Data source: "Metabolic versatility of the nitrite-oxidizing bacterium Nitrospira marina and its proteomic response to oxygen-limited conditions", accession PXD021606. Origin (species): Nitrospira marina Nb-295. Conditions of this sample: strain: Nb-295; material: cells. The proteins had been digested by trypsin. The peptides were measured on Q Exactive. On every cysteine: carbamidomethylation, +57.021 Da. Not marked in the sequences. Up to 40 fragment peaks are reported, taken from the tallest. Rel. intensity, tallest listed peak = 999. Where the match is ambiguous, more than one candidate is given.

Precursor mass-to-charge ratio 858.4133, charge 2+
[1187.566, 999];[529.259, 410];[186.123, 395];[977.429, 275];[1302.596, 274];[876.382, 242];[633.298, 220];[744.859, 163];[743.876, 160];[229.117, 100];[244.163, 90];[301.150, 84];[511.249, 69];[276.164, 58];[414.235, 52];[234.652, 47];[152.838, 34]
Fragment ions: 276.164 -> y2 +TR | 633.298 -> y5 +PME | 876.382 -> y8 +GGE | 977.429 -> y9 +T | 1187.566 -> y11 +PL | 1302.596 -> y12 +D | 229.117 -> b2 +VE | 414.235 -> b4 +GK | 529.259 -> b5 +D | 511.249 -> b5-H2O | 186.123 -> int. GK | 301.150 -> int. GKD
Suggested sequence: VEGKDPLTGGEPMETR - 90%
Modifications: none; Calculated monoisotopic mass: 1714.8196 Da; Mass error: -4.4 ppm; Protein match: Nitrite oxidoreductase beta subunit (nxrB, U6BKS5); Location: 240-255